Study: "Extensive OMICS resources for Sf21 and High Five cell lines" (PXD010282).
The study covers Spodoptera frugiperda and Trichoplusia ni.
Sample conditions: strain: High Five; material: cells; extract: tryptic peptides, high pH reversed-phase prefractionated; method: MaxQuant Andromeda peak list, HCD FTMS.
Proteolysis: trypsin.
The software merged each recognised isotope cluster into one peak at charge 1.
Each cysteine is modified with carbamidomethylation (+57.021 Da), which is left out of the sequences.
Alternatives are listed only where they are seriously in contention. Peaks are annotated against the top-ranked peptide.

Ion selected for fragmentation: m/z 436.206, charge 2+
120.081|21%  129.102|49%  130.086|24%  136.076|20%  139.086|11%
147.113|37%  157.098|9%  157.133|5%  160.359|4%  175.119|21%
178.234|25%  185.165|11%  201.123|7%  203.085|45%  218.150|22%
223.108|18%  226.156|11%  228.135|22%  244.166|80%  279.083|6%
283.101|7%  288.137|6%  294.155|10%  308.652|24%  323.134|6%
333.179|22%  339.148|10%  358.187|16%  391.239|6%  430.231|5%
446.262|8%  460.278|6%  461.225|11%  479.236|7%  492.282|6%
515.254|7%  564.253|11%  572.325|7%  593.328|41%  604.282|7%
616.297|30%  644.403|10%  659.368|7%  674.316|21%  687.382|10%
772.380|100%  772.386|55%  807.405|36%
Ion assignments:
120.08 imm F
129.10 y1-H2O
130.09 y1-NH3
147.11 y1
226.16 y2-H2O
244.17 y2
279.08 b2
391.24 y3
492.28 y4
564.25 b5-CH4SO
593.33 y5
Sequences that fit:
  M[Oxidation]MTTFPK - 0.75
  MM[Oxidation]TTFPK - 0.20
Localization is not certain.
Observed mass: 870.397 Da